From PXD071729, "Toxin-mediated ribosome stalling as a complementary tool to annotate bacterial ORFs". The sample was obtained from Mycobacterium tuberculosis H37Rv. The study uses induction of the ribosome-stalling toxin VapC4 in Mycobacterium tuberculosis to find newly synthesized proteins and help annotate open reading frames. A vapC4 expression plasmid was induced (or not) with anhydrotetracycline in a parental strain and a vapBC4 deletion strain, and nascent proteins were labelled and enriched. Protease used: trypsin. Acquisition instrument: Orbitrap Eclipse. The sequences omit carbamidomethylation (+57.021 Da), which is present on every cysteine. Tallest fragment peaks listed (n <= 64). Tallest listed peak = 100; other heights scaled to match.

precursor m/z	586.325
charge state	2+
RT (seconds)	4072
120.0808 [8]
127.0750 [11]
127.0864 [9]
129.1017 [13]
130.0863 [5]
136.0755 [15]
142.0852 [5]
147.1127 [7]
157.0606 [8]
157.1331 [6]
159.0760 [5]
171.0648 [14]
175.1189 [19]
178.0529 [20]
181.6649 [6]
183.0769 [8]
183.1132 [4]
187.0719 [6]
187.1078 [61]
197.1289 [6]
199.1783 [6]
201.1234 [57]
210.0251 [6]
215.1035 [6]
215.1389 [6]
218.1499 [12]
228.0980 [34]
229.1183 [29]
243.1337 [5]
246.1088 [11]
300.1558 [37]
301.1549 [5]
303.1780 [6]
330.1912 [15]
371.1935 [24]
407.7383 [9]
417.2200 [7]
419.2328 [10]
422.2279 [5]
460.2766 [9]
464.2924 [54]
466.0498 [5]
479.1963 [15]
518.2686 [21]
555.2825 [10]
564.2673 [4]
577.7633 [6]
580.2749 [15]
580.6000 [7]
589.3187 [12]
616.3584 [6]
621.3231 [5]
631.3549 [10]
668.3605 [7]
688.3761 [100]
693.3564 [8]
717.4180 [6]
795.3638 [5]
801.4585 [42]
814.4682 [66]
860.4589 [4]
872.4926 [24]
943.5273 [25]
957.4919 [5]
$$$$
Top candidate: DIAALGITNQR
Posterior probability: 0.99
Other contenders: -
Mods: none
Formula: C49H86N16O17
Monoisotopic mass: 1170.6357 Da
Intensity explained: 42%
Cleavages seen: 9 of 10
Order taken from the database: D1-I2
Peak identities: 175.1189 -> y1, 303.1780 -> y2, 417.2200 -> y3, 518.2686 -> y4, 631.3549 -> y5, 688.3761 -> y6, 801.4585 -> y7, 872.4926 -> y8, 943.5273 -> y9, 229.1183 -> b2, 300.1558 -> b3, 371.1935 -> b4, 201.1234 -> a2, 197.1289 -> int(IT-H2O), 215.1389 -> int(IT)
Apparently also in the isolation window: SSALPTGVEALK (2+, m/z 586.83): 147.1127 -> y1, 246.1088 -> b3, 460.2766 -> y4, 717.4180 -> y7, 814.4682 -> y8